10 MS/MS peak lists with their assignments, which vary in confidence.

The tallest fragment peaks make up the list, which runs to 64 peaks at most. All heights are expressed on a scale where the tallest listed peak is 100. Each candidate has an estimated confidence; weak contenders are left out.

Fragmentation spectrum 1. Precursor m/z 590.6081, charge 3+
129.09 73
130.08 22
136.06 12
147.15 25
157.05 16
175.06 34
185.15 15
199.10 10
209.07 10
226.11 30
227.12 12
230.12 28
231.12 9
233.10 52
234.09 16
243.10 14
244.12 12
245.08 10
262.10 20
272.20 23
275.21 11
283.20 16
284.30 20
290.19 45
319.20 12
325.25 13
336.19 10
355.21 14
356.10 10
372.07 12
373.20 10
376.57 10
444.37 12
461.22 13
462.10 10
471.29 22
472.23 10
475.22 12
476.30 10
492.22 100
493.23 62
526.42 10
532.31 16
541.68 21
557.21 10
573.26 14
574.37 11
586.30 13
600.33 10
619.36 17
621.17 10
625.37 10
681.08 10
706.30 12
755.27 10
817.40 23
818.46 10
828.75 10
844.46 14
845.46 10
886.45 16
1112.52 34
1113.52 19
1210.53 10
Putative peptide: IFGNKPES(ph)PTSAAQDK
Estimated probability: 98%
Molecular formula: C73H117N20O29P; Calculated mass: 1768.8033 Da; Error: -0.5 ppm; Intensity explained: 40%; Neutral mass: 1768.802 Da
Labelled peaks: 147.15 (y(1)); 262.10 (y(2)); 461.22 (y(4)); 532.31 (y(5)); 619.36 (y(6)); 817.40 (y(8)); 492.22 (y(9)++); 557.21 (y(10)++); 1210.53 (y(11)); 129.09 (y(1)-H2O); 886.45 (y(9)-H3PO4); 1112.52 (y(11)-H3PO4); 233.10 (a(2)); 290.19 (a(3)); 755.27 (y(14)++ or b(14)++); 818.46 (y(8) 13C)

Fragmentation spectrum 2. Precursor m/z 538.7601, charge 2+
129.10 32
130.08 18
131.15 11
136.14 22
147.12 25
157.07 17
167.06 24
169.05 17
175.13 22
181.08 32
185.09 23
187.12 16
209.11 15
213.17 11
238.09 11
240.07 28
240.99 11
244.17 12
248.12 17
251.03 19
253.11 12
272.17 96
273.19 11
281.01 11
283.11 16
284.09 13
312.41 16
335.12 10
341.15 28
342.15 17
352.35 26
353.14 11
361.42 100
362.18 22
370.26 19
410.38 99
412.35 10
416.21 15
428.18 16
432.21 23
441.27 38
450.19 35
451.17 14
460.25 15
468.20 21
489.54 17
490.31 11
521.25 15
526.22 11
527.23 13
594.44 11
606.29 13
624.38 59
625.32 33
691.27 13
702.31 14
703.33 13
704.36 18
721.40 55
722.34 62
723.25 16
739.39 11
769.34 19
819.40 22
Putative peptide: GSLPPVSS(ph)PR
Estimated probability: 95%
Molecular formula: C43H74N13O17P; Calculated mass: 1075.5063 Da; Error: -0.6 ppm; Intensity explained: 45%; Neutral mass: 1075.506 Da
Labelled peaks: 175.13 (y(1)); 272.17 (y(2)); 526.22 (y(4)); 625.32 (y(5)); 722.34 (y(6)); 819.40 (y(7)); 410.38 (y(7)++); 341.15 (y(3)-H3PO4); 428.18 (y(4)-H3PO4); 527.23 (y(5)-H3PO4); 624.38 (y(6)-H3PO4); 704.36 (y(6)-H2O); 721.40 (y(7)-H3PO4); 361.42 (y(7)-H3PO4++); 240.07 (b(3)-H2O); 723.25 (y(6) 13C)

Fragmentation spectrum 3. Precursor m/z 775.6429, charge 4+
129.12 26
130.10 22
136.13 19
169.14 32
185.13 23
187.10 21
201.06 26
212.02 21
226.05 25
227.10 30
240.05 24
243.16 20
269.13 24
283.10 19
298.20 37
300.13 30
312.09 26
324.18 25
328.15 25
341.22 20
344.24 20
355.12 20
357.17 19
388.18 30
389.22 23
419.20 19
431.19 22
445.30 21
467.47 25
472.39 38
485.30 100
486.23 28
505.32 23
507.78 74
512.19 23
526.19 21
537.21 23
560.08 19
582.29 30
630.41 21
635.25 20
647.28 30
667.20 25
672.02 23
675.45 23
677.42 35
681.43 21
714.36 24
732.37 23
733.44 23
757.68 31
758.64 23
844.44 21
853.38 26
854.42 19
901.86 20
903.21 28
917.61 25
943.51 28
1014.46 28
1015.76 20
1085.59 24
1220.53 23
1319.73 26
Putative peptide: TPESFLGPNAALVDLDSLVSRPGPT(ph)PPGSK
Estimated probability: 65%
Other contenders: TPESFLGPNAALVDLDSLVS(ph)RPGPTPPGSK [25%]; TPESFLGPNAALVDLDS(ph)LVSRPGPTPPGSK [10%]
Neutral mass: 3098.542 Da
Labelled peaks (first sequence): 388.18 (y(4)); 485.30 (y(5)); 243.16 (y(5)++); 917.61 (y(9)); 630.41 (y(12)++); 844.44 (y(16)++); 901.86 (y(17)++); 328.15 (b(3)); 675.45 (b(6)); 732.37 (b(7)); 943.51 (b(9)); 472.39 (b(9)++); 1014.46 (b(10)); 507.78 (b(10)++); 1085.59 (b(11)); 129.12 (y(1)-H2O); 681.43 (y(14)-H3PO4++); 714.36 (b(7)-H2O); 300.13 (a(3)); 757.68 (y(23)-H3PO4+++ or y(22)+++); 486.23 (y(5) 13C)

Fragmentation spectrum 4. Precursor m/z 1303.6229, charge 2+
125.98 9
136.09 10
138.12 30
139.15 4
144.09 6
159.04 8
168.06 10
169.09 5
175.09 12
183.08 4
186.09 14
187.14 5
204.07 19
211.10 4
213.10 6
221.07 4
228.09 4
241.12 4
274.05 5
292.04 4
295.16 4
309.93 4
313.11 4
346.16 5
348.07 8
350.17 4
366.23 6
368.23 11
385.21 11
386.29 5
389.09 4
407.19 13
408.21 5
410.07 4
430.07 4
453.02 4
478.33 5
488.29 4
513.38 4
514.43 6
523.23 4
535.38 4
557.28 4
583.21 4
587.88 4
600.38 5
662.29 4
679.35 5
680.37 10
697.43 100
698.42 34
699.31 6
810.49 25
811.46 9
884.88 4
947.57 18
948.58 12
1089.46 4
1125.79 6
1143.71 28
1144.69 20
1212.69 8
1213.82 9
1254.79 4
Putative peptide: no peptide assigned
Neutral mass: 2605.231 Da

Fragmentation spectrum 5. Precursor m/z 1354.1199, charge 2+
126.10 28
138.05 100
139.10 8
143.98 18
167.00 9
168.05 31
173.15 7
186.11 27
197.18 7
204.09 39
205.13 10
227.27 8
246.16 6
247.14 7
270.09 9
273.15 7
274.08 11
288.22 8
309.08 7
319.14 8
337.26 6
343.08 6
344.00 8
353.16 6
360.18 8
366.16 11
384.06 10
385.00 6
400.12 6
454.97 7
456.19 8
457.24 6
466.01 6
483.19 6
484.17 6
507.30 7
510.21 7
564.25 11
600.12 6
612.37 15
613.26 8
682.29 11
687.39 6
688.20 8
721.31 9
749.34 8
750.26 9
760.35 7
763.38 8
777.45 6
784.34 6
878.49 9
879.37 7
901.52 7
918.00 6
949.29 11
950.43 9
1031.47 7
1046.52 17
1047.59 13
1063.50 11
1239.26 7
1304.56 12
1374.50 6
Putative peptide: not identified
Neutral mass: 2706.225 Da

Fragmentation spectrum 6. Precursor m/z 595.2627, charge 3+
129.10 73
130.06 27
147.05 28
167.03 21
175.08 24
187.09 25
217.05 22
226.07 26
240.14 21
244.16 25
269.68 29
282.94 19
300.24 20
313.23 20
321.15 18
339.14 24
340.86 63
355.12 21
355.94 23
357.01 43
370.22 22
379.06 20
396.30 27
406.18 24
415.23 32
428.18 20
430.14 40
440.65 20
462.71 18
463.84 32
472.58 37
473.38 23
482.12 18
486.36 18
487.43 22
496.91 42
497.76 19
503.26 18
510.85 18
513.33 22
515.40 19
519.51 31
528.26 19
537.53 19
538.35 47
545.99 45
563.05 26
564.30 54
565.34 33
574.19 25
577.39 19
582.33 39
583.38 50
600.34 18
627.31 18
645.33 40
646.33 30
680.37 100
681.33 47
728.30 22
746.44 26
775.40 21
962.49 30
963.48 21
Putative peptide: KEGDGSATTDAAPATS(ph)PK
Estimated probability: 95%
Molecular formula: C69H115N20O33P; Calculated mass: 1782.7673 Da; Error: -0.6 ppm; Intensity explained: 42%; Neutral mass: 1782.766 Da
Labelled peaks: 147.05 (y(1)); 244.16 (y(2)); 583.38 (y(5)); 680.37 (y(6)); 340.86 (y(6)++); 430.14 (b(4)); 487.43 (b(5)); 574.19 (b(6)); 645.33 (b(7)); 746.44 (b(8)); 962.49 (b(10)); 482.12 (b(10)++); 129.10 (y(1)-H2O); 313.23 (y(3)-H3PO4); 582.33 (y(6)-H3PO4); 600.34 (y(13)-H3PO4++); 240.14 (b(2)-H2O); 627.31 (b(7)-H2O); 728.30 (b(8)-H2O); 563.05 (precursor-H3PO4+++); 681.33 (y(6) 13C); 963.48 (b(10) 13C)

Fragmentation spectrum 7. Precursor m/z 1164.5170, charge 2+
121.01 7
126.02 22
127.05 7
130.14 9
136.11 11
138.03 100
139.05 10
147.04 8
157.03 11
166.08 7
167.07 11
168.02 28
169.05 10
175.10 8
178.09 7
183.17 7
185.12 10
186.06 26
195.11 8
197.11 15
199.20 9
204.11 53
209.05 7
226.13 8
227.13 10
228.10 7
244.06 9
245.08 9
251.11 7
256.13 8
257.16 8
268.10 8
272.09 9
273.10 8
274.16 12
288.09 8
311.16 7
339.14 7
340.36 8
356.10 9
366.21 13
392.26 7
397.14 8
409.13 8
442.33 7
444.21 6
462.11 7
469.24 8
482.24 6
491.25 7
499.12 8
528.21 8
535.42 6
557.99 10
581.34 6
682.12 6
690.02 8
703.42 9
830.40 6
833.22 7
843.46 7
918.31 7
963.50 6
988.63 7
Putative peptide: no peptide assigned
Neutral mass: 2327.019 Da

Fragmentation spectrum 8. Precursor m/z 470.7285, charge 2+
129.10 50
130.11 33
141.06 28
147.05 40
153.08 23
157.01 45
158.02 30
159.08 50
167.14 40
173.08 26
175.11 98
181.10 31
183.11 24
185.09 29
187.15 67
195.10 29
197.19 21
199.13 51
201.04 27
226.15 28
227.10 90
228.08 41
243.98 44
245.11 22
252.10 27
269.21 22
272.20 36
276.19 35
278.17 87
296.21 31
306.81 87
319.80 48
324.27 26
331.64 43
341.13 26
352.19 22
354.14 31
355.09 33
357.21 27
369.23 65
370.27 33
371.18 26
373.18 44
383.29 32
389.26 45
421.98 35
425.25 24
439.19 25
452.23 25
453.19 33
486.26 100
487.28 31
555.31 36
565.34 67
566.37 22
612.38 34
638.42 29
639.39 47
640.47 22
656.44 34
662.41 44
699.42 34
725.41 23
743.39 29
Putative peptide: VSTS(ph)PLTR
Estimated probability: 85%
Other contenders: VST(ph)SPLTR [5%]; VS(ph)TSPLTR [5%]
Molecular formula: C36H66N11O16P; Calculated mass: 939.4427 Da; Error: -0.2 ppm; Intensity explained: 24%; Neutral mass: 939.442 Da
Labelled peaks (first sequence): 175.11 (y(1)); 276.19 (y(2)); 389.26 (y(3)); 486.26 (y(4)); 187.15 (b(2)); 555.31 (y(5)-H3PO4); 656.44 (y(6)-H3PO4); 743.39 (y(7)-H3PO4); 357.21 (b(4)-H3PO4); 159.08 (a(2)); 421.98 (precursor-H3PO4++); 487.28 (y(4) 13C)

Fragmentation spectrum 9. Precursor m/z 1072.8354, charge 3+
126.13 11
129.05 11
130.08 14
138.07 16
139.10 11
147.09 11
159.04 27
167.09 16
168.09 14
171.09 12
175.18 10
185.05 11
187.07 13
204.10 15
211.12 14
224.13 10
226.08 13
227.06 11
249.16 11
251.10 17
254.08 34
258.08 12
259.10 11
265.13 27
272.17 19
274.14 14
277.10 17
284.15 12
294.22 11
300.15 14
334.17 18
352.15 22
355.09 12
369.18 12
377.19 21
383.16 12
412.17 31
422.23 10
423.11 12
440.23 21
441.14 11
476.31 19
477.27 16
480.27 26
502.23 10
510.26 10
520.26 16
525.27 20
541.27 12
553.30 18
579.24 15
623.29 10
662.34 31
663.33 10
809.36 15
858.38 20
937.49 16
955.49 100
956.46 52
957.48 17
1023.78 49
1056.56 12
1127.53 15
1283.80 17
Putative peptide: no confident match
Neutral mass: 3215.484 Da

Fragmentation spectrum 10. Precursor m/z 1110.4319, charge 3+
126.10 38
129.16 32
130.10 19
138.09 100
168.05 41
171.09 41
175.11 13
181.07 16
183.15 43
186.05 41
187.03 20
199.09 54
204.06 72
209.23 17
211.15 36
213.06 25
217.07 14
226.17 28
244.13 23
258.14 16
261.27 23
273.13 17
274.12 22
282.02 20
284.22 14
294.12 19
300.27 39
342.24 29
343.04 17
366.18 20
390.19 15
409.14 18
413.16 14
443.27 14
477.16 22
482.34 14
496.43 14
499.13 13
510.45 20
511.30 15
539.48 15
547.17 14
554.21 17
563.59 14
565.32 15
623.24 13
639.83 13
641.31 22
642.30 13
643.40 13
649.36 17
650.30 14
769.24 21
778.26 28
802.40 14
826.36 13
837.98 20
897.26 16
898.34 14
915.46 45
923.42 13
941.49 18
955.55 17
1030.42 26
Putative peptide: TPTPLMANDSTETS(ph)EAGEEEEDHEGDSENK
Estimated probability: 35%
Other contenders: TPTPLMANDSTET(ph)SEAGEEEEDHEGDSENK [25%]; TPTPLMANDS(ph)TETSEAGEEEEDHEGDSENK [20%]; TPTPLMANDST(ph)ETSEAGEEEEDHEGDSENK [15%]
Neutral mass: 3328.274 Da
Labelled peaks (first sequence): 261.27 (y(2)); 390.19 (y(3)); 477.16 (y(4)); 649.36 (y(6)); 778.26 (y(7)); 915.46 (y(8)); 1030.42 (y(9)); 802.40 (y(14)++); 837.98 (y(15)++); 199.09 (b(2)); 300.27 (b(3)); 510.45 (b(5)); 641.31 (b(6)); 826.36 (b(8)); 941.49 (b(9)); 129.16 (y(1)-H2O); 244.13 (y(2)-NH3); 181.07 (b(2)-H2O); 623.24 (b(6)-H2O); 923.42 (b(9)-H2O); 171.09 (a(2)); 897.26 (y(24)+++ or y(8)-H2O)

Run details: In terms of species, the sample is from Mus musculus. Data were collected on Orbitrap Fusion Lumos. The fragment scans are low resolution (about ±0.5 m/z).